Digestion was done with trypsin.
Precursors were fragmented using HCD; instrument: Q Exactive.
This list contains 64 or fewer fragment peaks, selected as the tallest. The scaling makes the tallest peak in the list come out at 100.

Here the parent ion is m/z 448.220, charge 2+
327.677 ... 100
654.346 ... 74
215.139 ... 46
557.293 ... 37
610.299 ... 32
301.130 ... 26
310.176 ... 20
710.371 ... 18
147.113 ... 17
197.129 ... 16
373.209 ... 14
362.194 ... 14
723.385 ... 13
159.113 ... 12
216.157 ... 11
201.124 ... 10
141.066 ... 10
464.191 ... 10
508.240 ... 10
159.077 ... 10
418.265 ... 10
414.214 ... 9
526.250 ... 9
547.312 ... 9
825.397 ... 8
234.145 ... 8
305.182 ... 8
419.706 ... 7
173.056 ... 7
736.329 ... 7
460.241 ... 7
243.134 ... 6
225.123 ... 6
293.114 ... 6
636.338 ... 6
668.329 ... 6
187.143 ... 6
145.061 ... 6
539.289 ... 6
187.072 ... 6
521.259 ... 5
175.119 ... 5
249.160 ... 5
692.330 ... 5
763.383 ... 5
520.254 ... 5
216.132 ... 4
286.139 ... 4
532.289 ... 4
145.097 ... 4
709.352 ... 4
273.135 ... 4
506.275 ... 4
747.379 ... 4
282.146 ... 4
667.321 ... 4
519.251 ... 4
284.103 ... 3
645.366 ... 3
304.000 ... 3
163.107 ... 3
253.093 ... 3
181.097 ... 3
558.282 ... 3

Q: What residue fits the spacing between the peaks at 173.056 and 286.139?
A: They sit 113.083 apart, and that matches leucine or isoleucine (L/I) (residue mass 113.084).

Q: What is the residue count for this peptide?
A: It contains 7 residues.

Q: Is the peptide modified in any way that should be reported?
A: No, none.

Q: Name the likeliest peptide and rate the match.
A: GDLYHYK (95%)

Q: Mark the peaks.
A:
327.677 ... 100 unknown
654.346 ... 74 unknown
215.139 ... 46 unknown
557.293 ... 37 unknown
610.299 ... 32 y4
301.130 ... 26 unknown
310.176 ... 20 y2
710.371 ... 18 unknown
147.113 ... 17 y1
197.129 ... 16 unknown
373.209 ... 14 unknown
362.194 ... 14 y5^2
723.385 ... 13 y5
159.113 ... 12 unknown
216.157 ... 11 unknown
201.124 ... 10 unknown
141.066 ... 10 unknown
464.191 ... 10 unknown
508.240 ... 10 unknown
159.077 ... 10 unknown
418.265 ... 10 unknown
414.214 ... 9 unknown
526.250 ... 9 unknown
547.312 ... 9 unknown
825.397 ... 8 unknown
234.145 ... 8 unknown
305.182 ... 8 unknown
419.706 ... 7 y6^2
173.056 ... 7 b2
736.329 ... 7 unknown
460.241 ... 7 unknown
243.134 ... 6 unknown
225.123 ... 6 unknown
293.114 ... 6 unknown
636.338 ... 6 unknown
668.329 ... 6 unknown
187.143 ... 6 unknown
145.061 ... 6 a2
539.289 ... 6 unknown
187.072 ... 6 unknown
521.259 ... 5 unknown
175.119 ... 5 unknown
249.160 ... 5 unknown
692.330 ... 5 unknown
763.383 ... 5 unknown
520.254 ... 5 unknown
216.132 ... 4 unknown
286.139 ... 4 b3
532.289 ... 4 unknown
145.097 ... 4 unknown
709.352 ... 4 unknown
273.135 ... 4 unknown
506.275 ... 4 unknown
747.379 ... 4 unknown
282.146 ... 4 unknown
667.321 ... 4 unknown
519.251 ... 4 unknown
284.103 ... 3 unknown
645.366 ... 3 unknown
304.000 ... 3 unknown
163.107 ... 3 unknown
253.093 ... 3 unknown
181.097 ... 3 unknown
558.282 ... 3 unknown

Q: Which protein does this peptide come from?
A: Complement component 5 (C5, A0A0F6QMJ3), residues 1321 to 1327.

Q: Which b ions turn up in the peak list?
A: b2 and b3.

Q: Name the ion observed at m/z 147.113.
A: That's y1 at m/z 147.113, in other words the last residue (K), charge 1+.

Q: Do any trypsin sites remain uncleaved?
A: No missed cleavages.